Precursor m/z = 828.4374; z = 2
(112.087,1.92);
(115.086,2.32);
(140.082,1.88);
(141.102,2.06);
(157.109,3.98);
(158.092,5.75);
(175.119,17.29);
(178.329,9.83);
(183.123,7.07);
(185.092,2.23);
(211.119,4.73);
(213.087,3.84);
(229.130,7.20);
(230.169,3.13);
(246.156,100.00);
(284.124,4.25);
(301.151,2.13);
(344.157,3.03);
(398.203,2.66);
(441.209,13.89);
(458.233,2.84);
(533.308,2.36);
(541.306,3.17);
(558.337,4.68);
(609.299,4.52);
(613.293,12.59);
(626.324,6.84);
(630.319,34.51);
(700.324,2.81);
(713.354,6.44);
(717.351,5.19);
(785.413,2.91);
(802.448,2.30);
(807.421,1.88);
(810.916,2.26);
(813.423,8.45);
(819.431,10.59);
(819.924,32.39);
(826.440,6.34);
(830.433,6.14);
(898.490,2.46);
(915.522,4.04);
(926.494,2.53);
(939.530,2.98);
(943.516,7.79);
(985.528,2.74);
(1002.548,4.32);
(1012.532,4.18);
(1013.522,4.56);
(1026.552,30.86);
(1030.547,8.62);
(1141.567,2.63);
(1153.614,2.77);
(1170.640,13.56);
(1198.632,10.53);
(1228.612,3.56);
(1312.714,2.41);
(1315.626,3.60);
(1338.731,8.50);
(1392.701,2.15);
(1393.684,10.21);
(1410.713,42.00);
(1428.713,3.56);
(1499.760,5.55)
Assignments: 246.156 -> y2, 1410.713 -> b14, 630.319 -> b6, 819.924 -> prec-NH3++, 1026.552 -> y10, 175.119 -> y1, 441.209 -> y4-NH3, 1170.640 -> a12, 613.293 -> b6-NH3, 819.431 -> prec-H2O++, 1198.632 -> b12, 1393.684 -> b14-NH3, 1030.547 -> b10, 943.516 -> b9, 229.130 -> y2-NH3, 626.324 -> y6, 713.354 -> y7, 826.440 -> y8, 830.433 -> b8, 158.092 -> y1-NH3, 1499.760 -> y15, 717.351 -> b7, 211.119 -> b2-NH3, 1013.522 -> b10-NH3, 609.299 -> y6-NH3, 1002.548 -> a10, 284.124 -> int(APD), 1012.532 -> b10-H2O, 915.522 -> a9, 157.109 -> y1-H2O, 213.087 -> int(PD), 1315.626 -> y13, 1228.612 -> y12, 1428.713 -> y14, 344.157 -> y3-NH3, 939.530 -> y9, 458.233 -> y4, 700.324 -> b7-NH3, 1141.567 -> y11, 926.494 -> b9-NH3, 185.092 -> int(SP), 1392.701 -> b14-H2O, 112.087 -> R-NH3 immonium
Suggested sequence: RALSSDSILSPAPDAR - almost certain, 99%
Monoisotopic mass: 1654.8638 Da | Precursor error: -2.2 ppm | Backbone bonds with an ion: 13 of 15 | Species: Homo sapiens | Neutral mass: 1654.860 Da | Residues whose order the peaks leave open: P11-A12, P13-D14

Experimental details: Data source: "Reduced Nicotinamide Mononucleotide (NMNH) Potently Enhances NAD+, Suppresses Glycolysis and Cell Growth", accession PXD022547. Origin (species): Homo sapiens. The study tests whether reduced nicotinamide mononucleotide (NMNH) raises NAD+ and NADH more strongly than NMN and how it affects glycolysis, the TCA cycle and cell growth. Proteomics of human cultured cells treated with NMNH or control used TMT sixplex labelling, so each run holds a mix of conditions, apparently split into HPLC fractions. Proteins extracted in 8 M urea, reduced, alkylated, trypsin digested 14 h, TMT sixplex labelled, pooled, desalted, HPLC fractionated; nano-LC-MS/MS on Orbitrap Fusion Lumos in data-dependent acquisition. Experimental condition: material: cultured cells. Proteolysis was carried out with trypsin. The measurements used Orbitrap Fusion Lumos as the mass spectrometer and HCD for fragmentation.